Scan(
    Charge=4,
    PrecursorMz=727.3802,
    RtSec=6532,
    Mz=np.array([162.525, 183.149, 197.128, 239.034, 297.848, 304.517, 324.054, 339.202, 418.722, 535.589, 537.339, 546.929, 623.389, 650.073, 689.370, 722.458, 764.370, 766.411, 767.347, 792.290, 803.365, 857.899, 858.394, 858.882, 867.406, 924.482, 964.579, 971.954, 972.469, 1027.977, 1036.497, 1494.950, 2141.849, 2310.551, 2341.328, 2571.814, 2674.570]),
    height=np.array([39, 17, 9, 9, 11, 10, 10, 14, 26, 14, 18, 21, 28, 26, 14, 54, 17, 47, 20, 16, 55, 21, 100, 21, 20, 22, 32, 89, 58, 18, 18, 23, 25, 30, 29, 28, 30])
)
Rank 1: GKPVAGIVIEPIQAEGGDNHASPDFFIK
Estimated confidence: fairly high
PTMs: none
Formula: C132H204N34O40
Mass error: -2.0 ppm
Matched intensity: 48%
Source protein: 4-aminobutyrate aminotransferase, mitochondrial (abat, A0A6P6JVS1)
Location: 280-307
Neutral mass: 2905.492 Da
Order not shown by the fragments: G1-I7, P11-Q13, E15-H20, A21-S22, P23-K28
Peak identities: 197.128 int. PV | 339.202 int. PIQ | 535.589 y15(3+) | 537.339 int. PVAGIV | 623.389 b7 | 722.458 b8 | 766.411 y6 | 767.347 y14(2+) | 857.899 y16-H2O(2+) | 858.394 y16-NH3(2+) | 924.482 y8 | 964.579 b10 | 971.954 y18(2+) | 1027.977 y19-NH3(2+) | 1036.497 y19(2+)

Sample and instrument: The sample derives from Carassius carassius. Sample conditions: material: brain; extract: phosphopeptides (TiO2 enrichment). Cleavage enzyme: trypsin. Source instrument: Q Exactive.